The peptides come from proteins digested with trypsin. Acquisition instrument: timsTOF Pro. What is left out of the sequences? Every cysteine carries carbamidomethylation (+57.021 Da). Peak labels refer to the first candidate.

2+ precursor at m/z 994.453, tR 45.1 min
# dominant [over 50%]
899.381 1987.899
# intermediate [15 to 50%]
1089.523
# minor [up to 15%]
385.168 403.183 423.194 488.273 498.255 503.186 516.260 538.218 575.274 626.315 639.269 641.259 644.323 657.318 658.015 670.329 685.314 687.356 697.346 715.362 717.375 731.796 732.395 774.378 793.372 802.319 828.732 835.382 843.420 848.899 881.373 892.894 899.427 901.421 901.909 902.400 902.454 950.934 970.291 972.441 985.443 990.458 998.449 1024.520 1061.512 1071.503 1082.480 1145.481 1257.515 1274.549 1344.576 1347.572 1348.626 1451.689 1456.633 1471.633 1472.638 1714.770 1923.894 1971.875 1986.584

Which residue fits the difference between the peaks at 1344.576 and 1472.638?
The residue matching the gap of 128.062 is glutamine (Q), residue mass 128.059.

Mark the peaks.
1987.899 → precursor
899.381 → y(7)
1089.523 → b(10)
538.218 → y(4)
998.449 → y(8)
639.269 → y(5)
990.458 → b(9)
644.323 → b(6)
1472.638 → y(12)
1145.481 → y(9)
715.362 → b(7)
843.420 → b(8)
697.346 → b(7)-H2O
1344.576 → y(11)
1071.503 → b(10)-H2O
835.382 → y(7)-CH4SO
516.260 → b(5)
985.443 → precursor-H2O^2
1714.770 → y(14)
626.315 → b(6)-H2O
802.319 → y(6)
488.273 → a(5)
498.255 → b(5)-H2O
403.183 → b(4)
972.441 → b(9)-H2O
881.373 → y(7)-H2O
423.194 → y(3)
892.894 → y(15)-NH3^2
385.168 → b(4)-H2O
793.372 → y(13)^2
950.934 → y(16)^2

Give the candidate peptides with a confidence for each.
- SVSELQAQM(ox)VPYTDEM(ox)K | 0.99